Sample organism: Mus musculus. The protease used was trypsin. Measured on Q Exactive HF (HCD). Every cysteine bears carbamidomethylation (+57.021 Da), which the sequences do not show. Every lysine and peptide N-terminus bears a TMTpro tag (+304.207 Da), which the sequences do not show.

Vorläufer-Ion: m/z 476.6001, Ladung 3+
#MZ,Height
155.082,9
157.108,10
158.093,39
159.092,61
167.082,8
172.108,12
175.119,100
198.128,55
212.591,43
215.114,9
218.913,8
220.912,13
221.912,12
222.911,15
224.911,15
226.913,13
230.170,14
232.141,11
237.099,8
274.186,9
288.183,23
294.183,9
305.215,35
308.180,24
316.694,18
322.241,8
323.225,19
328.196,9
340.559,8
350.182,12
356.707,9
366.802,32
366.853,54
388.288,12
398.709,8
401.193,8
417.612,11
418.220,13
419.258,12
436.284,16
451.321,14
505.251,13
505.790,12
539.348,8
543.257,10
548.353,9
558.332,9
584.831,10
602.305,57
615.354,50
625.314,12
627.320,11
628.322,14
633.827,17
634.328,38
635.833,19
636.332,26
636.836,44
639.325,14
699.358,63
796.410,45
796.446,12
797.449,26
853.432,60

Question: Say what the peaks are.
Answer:
y1	175.119
y2	232.141
y3	418.220
y4	505.251
y5	602.305
y6	699.358
y6^2	350.182
y7	796.410
y7^2	398.709
y8	853.432
b1	419.258
b2^2	288.183
b3^2	316.694
b7^2	505.790
y1-18	157.108
y1-17	158.093
y2-17	215.114
y3-17	401.193
b2-17	558.332
b3-17	615.354
b3-17^2	308.180
b4-17^2	356.707
internal GP	155.082
imm. W	159.092
whole tag	305.215

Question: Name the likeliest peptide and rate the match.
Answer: NRGPPPSWGR
Estimated confidence: 99%

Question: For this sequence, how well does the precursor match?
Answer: With a calculated m/z of 476.5991, the error comes to +2.1 ppm.

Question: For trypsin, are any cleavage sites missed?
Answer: Yes, 1; the enzyme did not cut after R2.

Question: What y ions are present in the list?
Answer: y1, y2, y3, y4, y5, y6, y7 and y8.